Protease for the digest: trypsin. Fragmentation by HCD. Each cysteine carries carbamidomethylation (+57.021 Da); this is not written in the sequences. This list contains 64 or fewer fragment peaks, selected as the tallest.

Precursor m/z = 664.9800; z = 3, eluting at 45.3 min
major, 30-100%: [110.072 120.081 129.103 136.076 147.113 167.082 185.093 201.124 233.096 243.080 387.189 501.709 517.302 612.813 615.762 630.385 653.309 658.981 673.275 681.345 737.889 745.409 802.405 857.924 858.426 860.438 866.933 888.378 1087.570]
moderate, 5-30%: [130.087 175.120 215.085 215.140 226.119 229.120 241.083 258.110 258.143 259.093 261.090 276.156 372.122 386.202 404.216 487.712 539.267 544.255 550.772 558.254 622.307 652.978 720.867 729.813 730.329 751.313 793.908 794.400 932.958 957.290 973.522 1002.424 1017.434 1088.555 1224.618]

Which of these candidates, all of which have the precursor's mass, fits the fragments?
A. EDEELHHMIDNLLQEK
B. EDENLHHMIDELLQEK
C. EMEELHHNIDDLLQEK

C, peptide EMEELHHNIDDLLQEK. The b and y ion matches total 5 for A, 5 for B and 16 for C.

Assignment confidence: 0.90
Ion assignments: 147.113 [y1], 276.156 [y2], 404.216 [y3], 517.302 [y4], 630.385 [y5], 745.409 [y6], 860.438 [y7], 973.522 [y8], 1087.570 [y9], 1224.618 [y10], 612.813 [y10++], 681.345 [y11++], 737.889 [y12++], 802.405 [y13++], 866.933 [y14++], 261.090 [b2], 129.103 [y1-H2O], 130.087 [y1-NH3], 258.143 [y2-H2O], 386.202 [y3-H2O], 387.189 [y3-NH3], 793.908 [y13-NH3++], 857.924 [y14-H2O++], 858.426 [y14-NH3++], 243.080 [b2-H2O], 372.122 [b3-H2O], 751.313 [b6-H2O], 888.378 [b7-H2O], 1002.424 [b8-H2O], 501.709 [b8-H2O++], 558.254 [b9-H2O++], 615.762 [b10-H2O++], 673.275 [b11-H2O++], 729.813 [b12-H2O++], 233.096 [a2], 658.981 [prec-H2O+++], 201.124 [internal-ID-CO], 229.120 [internal-ID], 241.083 [internal-EE-H2O], 258.110 [internal-QE], 259.093 [internal-EE], 110.072 [H immonium]